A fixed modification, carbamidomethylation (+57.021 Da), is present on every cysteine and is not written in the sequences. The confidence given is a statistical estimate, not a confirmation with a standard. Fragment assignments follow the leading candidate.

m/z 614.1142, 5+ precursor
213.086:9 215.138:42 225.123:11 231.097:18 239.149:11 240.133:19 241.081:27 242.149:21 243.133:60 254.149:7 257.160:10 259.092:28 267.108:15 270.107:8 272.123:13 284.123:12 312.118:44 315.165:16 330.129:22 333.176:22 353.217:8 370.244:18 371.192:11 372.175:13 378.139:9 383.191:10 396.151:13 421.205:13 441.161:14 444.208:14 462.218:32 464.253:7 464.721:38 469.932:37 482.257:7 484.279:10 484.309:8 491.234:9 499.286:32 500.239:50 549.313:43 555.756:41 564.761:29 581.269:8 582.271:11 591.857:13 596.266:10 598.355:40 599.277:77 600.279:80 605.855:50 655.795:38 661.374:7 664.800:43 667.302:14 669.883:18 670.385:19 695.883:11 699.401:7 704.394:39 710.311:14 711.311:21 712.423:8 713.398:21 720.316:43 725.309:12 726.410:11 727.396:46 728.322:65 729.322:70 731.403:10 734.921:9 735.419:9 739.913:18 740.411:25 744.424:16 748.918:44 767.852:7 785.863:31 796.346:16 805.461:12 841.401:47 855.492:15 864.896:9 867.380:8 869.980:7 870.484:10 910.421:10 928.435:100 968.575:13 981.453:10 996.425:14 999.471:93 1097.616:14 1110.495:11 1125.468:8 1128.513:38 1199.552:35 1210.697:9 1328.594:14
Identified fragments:
333.176  y3
462.218  y4
599.277  y5
728.322  y6
841.401  y7
421.205  y7^2
928.435  y8
464.721  y8^2
999.471  y9
500.239  y9^2
1128.513  y10
564.761  y10^2
1199.552  y11
600.279  y11^2
1328.594  y12
664.800  y12^2
729.322  y13^2
785.863  y14^2
864.896  y16^2
257.160  b2
370.244  b3
499.286  b4
598.355  b5
727.396  b6
855.492  b7
968.575  b8
1097.616  b9
549.313  b9^2
1210.697  b10
605.855  b10^2
669.883  b11^2
713.398  b12^2
748.918  b13^2
805.461  b14^2
869.980  b15^2
315.165  y3-H2O
444.208  y4-H2O
581.269  y5-H2O
710.311  y6-H2O
910.421  y8-H2O
981.453  y9-H2O
491.234  y9-H2O^2
1110.495  y10-H2O
555.756  y10-H2O^2
655.795  y12-H2O^2
720.316  y13-H2O^2
239.149  b2-H2O
240.133  b2-NH3
353.217  b3-NH3
482.257  b4-NH3
661.374  b11-NH3^2
704.394  b12-H2O^2
739.913  b13-H2O^2
740.411  b13-NH3^2
699.401  a6
215.138  internal LE-CO
225.123  internal LE-H2O
231.097  internal EE-CO
241.081  internal EE-H2O
242.149  internal QL
243.133  internal LE
259.092  internal EE
267.108  internal EH
272.123  internal AEA
312.118  internal EEA-H2O
330.129  internal EEA
371.192  internal QLE
372.175  internal LEE
378.139  internal EHE-H2O
396.151  internal EHE
484.279  internal LELQ
484.309  internal KLEL
670.385  b11^2 M+1
870.484  b15^2 M+1
Sequence: KQLEVEKLELQSALEEAEASLEHEEGK - 99%
PTMs: none
Formula: C131H216N34O50
Calculated mass: 3065.5405 Da
Explained intensity: 87%
Bond coverage: 23 of 26
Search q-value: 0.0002
Protein match: Myosin-6 (Myh6, Q02566)
Location: 1533-1559
Measured neutral mass: 3065.535 Da
Residues whose order the peaks leave open: K1-Q2, E25-K27

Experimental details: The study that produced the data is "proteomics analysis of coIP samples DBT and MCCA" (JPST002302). Organism of origin: Mus musculus. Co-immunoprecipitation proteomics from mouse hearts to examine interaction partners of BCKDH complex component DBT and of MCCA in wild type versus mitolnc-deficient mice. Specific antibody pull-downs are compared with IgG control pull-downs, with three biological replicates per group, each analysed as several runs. Proteolytic enzyme: trypsin. Peptides were fragmented with HCD and the spectra were recorded on Q Exactive.